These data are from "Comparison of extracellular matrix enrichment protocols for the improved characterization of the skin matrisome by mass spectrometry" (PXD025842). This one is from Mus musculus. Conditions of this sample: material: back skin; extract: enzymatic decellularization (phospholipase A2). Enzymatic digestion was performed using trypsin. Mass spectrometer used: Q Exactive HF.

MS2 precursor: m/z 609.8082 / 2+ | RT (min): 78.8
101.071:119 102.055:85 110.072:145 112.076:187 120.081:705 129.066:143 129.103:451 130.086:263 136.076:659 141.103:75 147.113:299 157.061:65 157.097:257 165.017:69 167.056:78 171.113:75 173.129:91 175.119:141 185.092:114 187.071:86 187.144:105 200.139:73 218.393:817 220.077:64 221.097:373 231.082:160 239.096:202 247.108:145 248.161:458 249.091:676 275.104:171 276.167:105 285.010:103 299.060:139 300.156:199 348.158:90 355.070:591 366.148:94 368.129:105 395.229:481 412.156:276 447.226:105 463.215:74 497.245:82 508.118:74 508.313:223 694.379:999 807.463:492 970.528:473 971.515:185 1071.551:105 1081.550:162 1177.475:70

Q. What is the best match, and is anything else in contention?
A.
  M[Oxidation]TYIGEIFTK | 99%

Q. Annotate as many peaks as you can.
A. 147.113 -> y1, 248.161 -> y2, 395.229 -> y3, 508.313 -> y4, 694.379 -> y6, 807.463 -> y7, 970.528 -> y8, 249.091 -> b2, 412.156 -> b3, 129.103 -> y1-H2O, 130.086 -> y1-NH3, 185.092 -> b2-CH4SO, 231.082 -> b2-H2O, 348.158 -> b3-CH4SO, 221.097 -> a2, 171.113 -> internal IG, 187.071 -> internal GE, 300.156 -> internal IGE, 447.226 -> internal GEIF, 102.055 -> E immonium, 120.081 -> F immonium, 136.076 -> Y immonium

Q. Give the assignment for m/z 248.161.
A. Ion y2 is the peak at m/z 248.161: the last 2 residues (TK), charge 1+.